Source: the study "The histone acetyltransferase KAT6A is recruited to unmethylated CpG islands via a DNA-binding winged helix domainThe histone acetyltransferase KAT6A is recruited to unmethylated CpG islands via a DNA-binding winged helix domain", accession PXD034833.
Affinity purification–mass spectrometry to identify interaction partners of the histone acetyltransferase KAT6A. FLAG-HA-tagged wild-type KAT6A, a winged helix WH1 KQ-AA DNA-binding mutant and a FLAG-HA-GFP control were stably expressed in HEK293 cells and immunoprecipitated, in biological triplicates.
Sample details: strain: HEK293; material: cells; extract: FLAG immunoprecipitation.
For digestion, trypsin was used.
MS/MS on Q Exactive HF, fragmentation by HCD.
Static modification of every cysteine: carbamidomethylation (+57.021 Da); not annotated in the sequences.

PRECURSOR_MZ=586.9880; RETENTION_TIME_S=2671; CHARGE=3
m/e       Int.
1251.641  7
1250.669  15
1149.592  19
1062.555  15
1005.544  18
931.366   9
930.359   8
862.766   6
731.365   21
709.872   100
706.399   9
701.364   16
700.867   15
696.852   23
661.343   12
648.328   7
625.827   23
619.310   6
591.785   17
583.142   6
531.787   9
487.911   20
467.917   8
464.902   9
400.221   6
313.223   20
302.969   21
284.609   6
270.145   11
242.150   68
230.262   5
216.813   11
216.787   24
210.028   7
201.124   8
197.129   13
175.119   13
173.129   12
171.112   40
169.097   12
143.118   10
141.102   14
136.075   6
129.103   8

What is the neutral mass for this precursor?
Computed: 1757.942 Da. Method: (m/z − 1.00728) × 3.

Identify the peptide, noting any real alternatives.
* LGAVPATSGPTTFKQQR (confidence 0.99)

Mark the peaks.
internal PA-CO	141.102
a2	143.118
internal PA	169.097
b2	171.112
y1	175.119
internal VP	197.129
b3	242.150
internal PAT	270.145
y9++	531.787
y11++	625.827
y12++	661.343
y13-H2O++	700.867
y13-NH3++	701.364
y5	706.399
y13++	709.872
y8	1005.544
y10	1149.592

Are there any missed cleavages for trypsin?
1: after K14.

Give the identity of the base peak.
It is y13++ at m/z 709.872: the last 13 residues (PATSGPTTFKQQR), charge 2+.

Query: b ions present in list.
b2 and b3.

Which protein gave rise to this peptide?
Zinc finger protein 512 (ZNF512, Q96ME7), residues 5 to 21.